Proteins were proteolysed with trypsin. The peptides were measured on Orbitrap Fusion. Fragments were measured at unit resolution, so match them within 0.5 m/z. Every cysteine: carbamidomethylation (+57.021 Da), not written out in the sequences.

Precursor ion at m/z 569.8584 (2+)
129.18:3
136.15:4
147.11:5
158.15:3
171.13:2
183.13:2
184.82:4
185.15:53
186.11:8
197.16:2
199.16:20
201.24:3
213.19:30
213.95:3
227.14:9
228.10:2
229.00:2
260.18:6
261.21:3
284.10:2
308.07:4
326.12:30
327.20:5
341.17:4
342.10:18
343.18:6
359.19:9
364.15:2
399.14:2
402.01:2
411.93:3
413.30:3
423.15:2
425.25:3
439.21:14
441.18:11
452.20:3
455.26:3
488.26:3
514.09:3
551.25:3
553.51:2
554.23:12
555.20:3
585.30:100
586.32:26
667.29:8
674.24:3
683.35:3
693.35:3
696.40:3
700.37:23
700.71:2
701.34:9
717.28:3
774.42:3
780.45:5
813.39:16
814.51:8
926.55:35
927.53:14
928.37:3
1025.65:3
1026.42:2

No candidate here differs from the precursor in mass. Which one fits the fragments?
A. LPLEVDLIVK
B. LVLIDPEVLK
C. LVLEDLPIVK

B, which is LVLIDPEVLK.

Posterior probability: 99%
Peak labels: 147.11 -> y1+; 185.15 -> a2+; 213.19 -> b2+; 260.18 -> y2+; 326.12 -> b3+; 359.19 -> y3+; 439.21 -> b4+; 488.26 -> y4+; 554.23 -> b5+; 555.20 -> b5+ iso1; 585.30 -> y5+; 586.32 -> y5+ iso1; 683.35 -> y6-NH3+; 700.37 -> y6+; 780.45 -> b7+; 813.39 -> y7+; 814.51 -> y7+ iso1; 926.55 -> y8+; 927.53 -> y8+ iso1; 1025.65 -> y9+